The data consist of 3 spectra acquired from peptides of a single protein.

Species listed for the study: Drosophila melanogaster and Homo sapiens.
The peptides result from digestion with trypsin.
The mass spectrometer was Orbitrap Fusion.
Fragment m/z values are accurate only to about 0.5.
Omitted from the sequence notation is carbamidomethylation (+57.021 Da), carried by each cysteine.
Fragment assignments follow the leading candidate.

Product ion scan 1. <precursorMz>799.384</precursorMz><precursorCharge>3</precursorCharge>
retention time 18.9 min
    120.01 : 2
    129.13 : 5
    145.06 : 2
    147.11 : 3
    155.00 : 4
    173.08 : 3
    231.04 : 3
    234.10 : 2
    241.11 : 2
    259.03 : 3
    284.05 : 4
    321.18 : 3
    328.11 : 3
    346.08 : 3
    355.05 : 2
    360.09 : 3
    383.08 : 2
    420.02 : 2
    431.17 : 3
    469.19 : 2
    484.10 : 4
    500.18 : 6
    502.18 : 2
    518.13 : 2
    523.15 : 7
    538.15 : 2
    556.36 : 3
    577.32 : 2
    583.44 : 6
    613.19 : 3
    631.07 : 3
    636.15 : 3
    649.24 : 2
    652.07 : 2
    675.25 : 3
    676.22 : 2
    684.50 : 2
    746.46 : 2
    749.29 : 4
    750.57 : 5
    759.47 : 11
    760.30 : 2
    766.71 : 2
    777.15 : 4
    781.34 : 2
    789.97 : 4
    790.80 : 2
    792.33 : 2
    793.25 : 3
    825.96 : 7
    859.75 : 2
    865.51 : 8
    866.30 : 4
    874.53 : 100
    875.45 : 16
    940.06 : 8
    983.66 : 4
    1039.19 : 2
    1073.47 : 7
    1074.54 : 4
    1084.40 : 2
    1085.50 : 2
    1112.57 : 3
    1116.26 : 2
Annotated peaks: 147.11 [y1 +K] | 234.10 [y2 +S] | 321.18 [y3 +S] | 523.15 [y5 +SD] | 636.15 [y6 +I] | 749.29 [y7 +L] | 1073.47 [y10 +PNL] | 825.96 [y15 2+] | 874.53 [y16 2+ +P] | 940.06 [y17 2+ +M] | 1112.57 [y20 2+ +EES] | 173.08 [b2 +AT] | 431.17 [b4 +EE] | 518.13 [b5 +S] | 649.24 [b6 +M] | 1085.50 [b10] | 155.00 [b2-H2O] | 284.05 [b3-H2O] | 500.18 [b5-H2O] | 145.06 [a2] | 1074.54 [y10 isotope]
Candidate: ATEESMPPNQTHPNLLISDSSK
Reliability: near certain

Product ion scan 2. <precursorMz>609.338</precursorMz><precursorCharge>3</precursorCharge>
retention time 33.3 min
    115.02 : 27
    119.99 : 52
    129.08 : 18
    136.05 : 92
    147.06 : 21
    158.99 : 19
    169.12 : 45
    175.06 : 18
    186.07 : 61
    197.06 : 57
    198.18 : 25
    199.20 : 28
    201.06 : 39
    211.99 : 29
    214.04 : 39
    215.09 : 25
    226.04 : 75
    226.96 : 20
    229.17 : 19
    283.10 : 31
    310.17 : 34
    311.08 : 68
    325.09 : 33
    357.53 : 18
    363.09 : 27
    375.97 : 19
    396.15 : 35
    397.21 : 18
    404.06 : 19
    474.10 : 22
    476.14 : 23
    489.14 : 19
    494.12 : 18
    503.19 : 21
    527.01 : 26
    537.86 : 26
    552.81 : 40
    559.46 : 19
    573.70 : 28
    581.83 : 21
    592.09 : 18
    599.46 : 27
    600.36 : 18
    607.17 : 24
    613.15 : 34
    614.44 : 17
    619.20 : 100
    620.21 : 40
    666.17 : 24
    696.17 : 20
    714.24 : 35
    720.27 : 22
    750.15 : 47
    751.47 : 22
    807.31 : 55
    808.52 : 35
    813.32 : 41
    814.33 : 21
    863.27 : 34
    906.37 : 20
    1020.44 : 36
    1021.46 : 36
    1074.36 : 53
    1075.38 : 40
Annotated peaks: 175.06 [y1 +R] | 619.20 [y5] | 310.17 [y5 2+] | 750.15 [y6 +M] | 863.27 [y7 +L] | 489.14 [y8 2+ +N] | 1074.36 [y9 +P] | 537.86 [y9 2+] | 807.31 [y14 2+] | 214.04 [b2 +NV] | 527.01 [b5 +SIL] | 696.17 [b13 2+] | 607.17 [b6-NH3] | 186.07 [a2] | 119.99 [Imm-F] | 620.21 [y5 isotope] | 1075.38 [y9 isotope]
Candidate: NVSILPQPNLMPSFIR
Reliability: near certain

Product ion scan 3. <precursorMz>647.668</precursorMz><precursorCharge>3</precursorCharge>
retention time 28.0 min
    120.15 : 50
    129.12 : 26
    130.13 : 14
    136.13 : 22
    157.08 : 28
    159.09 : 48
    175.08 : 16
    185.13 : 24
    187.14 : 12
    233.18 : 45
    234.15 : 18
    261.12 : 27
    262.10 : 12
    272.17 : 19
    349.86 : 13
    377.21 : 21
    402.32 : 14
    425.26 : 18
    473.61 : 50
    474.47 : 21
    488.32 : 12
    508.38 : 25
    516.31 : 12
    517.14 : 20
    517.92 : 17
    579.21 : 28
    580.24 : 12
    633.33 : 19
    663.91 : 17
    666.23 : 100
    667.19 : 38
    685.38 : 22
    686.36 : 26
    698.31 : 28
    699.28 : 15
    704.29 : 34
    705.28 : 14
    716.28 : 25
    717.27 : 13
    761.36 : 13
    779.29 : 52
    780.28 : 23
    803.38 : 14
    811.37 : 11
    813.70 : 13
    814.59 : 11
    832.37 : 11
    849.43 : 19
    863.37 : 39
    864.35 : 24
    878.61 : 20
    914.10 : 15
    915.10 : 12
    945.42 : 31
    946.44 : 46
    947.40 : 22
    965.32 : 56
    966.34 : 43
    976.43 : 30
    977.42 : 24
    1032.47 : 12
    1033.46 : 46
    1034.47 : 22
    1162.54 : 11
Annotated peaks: 175.08 [y1 +R] | 377.21 [y3 +TT] | 579.21 [y5 +SD] | 666.23 [y6 +S] | 779.29 [y7 +I] | 965.32 [y8 +W] | 716.28 [b7] | 863.37 [b8 +F] | 976.43 [b9 +I] | 1162.54 [b10 +W] | 832.37 [y15-H2O 2+] | 698.31 [b7-H2O] | 120.15 [Imm-F] | 159.09 [Imm-W] | 580.24 [y5 isotope] | 667.19 [y6 isotope] | 717.27 [b7 isotope] | 780.28 [y7 isotope] | 864.35 [b8 isotope] | 966.34 [y8 isotope]
Candidate: KMGGLTQFIWISSDTTR
Reliability: near certain

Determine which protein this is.
Eukaryotic translation initiation factor 4G1, isoform B (eIF4G1, A8DZ29, Drosophila melanogaster).